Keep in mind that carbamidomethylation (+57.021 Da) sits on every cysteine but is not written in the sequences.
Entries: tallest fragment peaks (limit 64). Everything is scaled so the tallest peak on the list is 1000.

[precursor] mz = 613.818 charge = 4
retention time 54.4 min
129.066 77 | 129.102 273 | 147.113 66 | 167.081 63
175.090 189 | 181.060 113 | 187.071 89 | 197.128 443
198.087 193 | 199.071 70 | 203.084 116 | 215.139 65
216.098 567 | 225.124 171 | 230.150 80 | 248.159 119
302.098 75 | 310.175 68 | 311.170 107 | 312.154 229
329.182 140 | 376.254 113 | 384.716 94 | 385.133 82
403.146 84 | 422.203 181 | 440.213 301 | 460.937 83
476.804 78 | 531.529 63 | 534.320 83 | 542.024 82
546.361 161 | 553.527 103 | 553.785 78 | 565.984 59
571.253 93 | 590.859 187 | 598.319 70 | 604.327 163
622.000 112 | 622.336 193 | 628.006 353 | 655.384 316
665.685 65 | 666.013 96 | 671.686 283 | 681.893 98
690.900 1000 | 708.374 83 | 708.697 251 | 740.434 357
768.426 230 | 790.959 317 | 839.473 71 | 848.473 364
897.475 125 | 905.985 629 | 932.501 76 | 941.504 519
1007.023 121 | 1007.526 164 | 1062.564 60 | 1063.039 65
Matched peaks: 690.900 y12^2, 905.985 y16^2, 216.098 SQ internal, 941.504 y17^2, 197.128 a2, 848.473 y15^2, 740.434 y13^2, 628.006 y17^3, 790.959 y14^2, 655.384 y11^2, 440.213 b4, 671.686 y18^3, 129.102 y1-H2O, 312.154 b3, 198.087 SQ-H2O internal, 175.090 MA-CO internal, 590.859 y10^2, 422.203 b4-H2O, 225.124 b2, 1007.526 y18^2 isotope, 604.327 y16^3, 546.361 y5, 329.182 ISQ internal, 897.475 y16-NH3^2, 1007.023 y18^2, 248.159 y2, 203.084 MA internal, 376.254 y3, 311.170 ISQ-H2O internal, 681.893 y12-H2O^2, 571.253 b5, 187.071 AD internal, 403.146 ADDT internal, 534.320 y9^2, 460.937 y12^3, 230.150 y2-H2O, 476.804 y8^2, 932.501 y17-H2O^2, 302.098 ADD internal, 839.473 y15-H2O^2, 147.113 y1, 565.984 y15^3
Likeliest peptide: [Gln->pyro-Glu]-QISQMADDTVAELDRHLAVKTK (confident, 99%)
Modified residues: cyclisation to pyroglutamate on the N-terminus; Calculated monoisotopic mass: 2451.2428 Da; Intensity explained: 81%; Backbone bonds with an ion: 17 of 21; Protein: Ribosome-recycling factor, mitochondrial (MRRF, Q96E11); Location: 237-258; Precursor neutral mass: 2451.243 Da

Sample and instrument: The sample derives from Homo sapiens. Enzymatic digestion was performed using trypsin. Ions fragmented via HCD.